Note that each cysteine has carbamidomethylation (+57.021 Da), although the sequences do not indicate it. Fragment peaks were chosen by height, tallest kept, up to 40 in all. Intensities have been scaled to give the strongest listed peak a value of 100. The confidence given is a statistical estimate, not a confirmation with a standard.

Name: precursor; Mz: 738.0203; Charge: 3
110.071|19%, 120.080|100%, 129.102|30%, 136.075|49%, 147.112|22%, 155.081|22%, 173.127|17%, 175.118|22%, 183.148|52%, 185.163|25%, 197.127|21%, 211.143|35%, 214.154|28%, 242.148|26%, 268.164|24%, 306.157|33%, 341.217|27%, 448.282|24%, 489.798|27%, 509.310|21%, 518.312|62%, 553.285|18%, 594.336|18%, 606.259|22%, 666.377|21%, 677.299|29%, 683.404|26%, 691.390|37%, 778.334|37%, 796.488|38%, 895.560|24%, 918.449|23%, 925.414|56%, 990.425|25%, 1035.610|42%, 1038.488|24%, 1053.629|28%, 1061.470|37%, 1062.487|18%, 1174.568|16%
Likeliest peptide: VPYTDDGLEAIIFTAQGDMR - 0.90
PTMs: none
Mass error: -5.7 ppm
Cleavages seen: 8 of 19
Protein's organism: Homo sapiens
Assignments:
110.071|19% unknown, 120.080|100% F immonium, 129.102|30% unknown, 136.075|49% Y immonium, 147.112|22% unknown, 155.081|22% unknown, 173.127|17% unknown, 175.118|22% y1, 183.148|52% unknown, 185.163|25% unknown, 197.127|21% b2, 211.143|35% unknown, 214.154|28% unknown, 242.148|26% unknown, 268.164|24% unknown, 306.157|33% y2, 341.217|27% unknown, 448.282|24% unknown, 489.798|27% unknown, 509.310|21% unknown, 518.312|62% unknown, 553.285|18% unknown, 594.336|18% unknown, 606.259|22% y5, 666.377|21% unknown, 677.299|29% y6, 683.404|26% unknown, 691.390|37% unknown, 778.334|37% unknown, 796.488|38% unknown, 895.560|24% unknown, 918.449|23% unknown, 925.414|56% y8, 990.425|25% unknown, 1035.610|42% unknown, 1038.488|24% y9, 1053.629|28% unknown, 1061.470|37% b10, 1062.487|18% unknown, 1174.568|16% unknown

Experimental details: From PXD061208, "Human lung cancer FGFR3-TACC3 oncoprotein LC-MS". In terms of species, the sample is from Homo sapiens. Conditions of this sample: strain: A549; material: cell lysate immunoprecipitate; extract: anti-FLAG immunoprecipitation. Digestion protease: trypsin. Recorded with HCD fragmentation (instrument: Orbitrap Exploris 480).